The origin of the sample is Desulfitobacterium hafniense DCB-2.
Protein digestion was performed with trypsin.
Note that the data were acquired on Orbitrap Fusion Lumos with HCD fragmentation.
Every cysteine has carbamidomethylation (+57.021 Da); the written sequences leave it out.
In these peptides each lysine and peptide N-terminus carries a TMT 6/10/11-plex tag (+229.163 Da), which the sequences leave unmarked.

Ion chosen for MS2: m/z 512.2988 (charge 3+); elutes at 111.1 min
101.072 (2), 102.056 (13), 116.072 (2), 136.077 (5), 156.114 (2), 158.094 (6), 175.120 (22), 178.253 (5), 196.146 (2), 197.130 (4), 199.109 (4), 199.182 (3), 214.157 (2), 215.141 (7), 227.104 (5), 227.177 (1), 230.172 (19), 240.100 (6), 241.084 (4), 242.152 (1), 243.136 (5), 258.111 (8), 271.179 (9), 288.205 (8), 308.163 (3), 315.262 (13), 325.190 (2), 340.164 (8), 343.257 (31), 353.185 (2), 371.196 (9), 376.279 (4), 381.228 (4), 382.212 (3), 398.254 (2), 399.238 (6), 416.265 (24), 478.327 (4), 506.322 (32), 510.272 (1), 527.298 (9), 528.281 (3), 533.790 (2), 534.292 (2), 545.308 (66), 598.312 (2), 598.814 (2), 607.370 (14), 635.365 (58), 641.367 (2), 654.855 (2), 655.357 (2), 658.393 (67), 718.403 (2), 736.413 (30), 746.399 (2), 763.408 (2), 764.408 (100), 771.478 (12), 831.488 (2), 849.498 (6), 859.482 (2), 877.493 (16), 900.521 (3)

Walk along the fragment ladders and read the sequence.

The neutral mass calculated from the precursor m/z 512.2988 and charge 3+ is 1533.875 Da.

Starting from water plus a proton (19.018), the y series reads from the C-terminus:
y1 175.120: +156.102 = R
y2 288.205: +113.085 = L/I
y3 416.265: +128.060 = Q
y4 545.308: +129.043 = E
y5 658.393: +113.085 = L/I
y6 771.478: +113.085 = L/I
y7 900.521: +129.043 = E
Interval from the last y ion to the full peptide (MH+): 634.36 = a gap that this step does not resolve

Start at 1.007 (a proton) and follow the b series from the N-terminus:
b1 343.257: +342.250 = L/I with the terminal +229.16
b2 506.322: +163.065 = Y
b3 635.365: +129.043 = E
b4 764.408: +129.043 = E
b5 877.493: +113.085 = L/I

The matching sequence is IYEEIIEQIR, which has a calculated mass of 1533.861 Da. Caveat: nothing in these steps tells L from I.

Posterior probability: 99%
Ions assigned:
175.120: y(1)
288.205: y(2)
416.265: y(3)
545.308: y(4)
658.393: y(5)
771.478: y(6)
900.521: y(7)
343.257: b(1)
506.322: b(2)
635.365: b(3)
764.408: b(4)
877.493: b(5)
158.094: y(1)-NH3
271.179: y(2)-NH3
398.254: y(3)-H2O
399.238: y(3)-NH3
527.298: y(4)-H2O
528.281: y(4)-NH3
641.367: y(5)-NH3
746.399: b(4)-H2O
859.482: b(5)-H2O
315.262: a(1)
478.327: a(2)
607.370: a(3)
736.413: a(4)
849.498: a(5)
199.182: int(II-CO)
214.157: int(QI-CO)
215.141: int(EI-CO)
227.177: int(II)
240.100: int(EQ-H2O)
242.152: int(QI)
243.136: int(EI)
258.111: int(EQ)
353.185: int(IEQ-H2O)
371.196: int(IEQ)
101.072: Imm-Q
102.056: Imm-E
136.077: Imm-Y
230.172: cleaved tag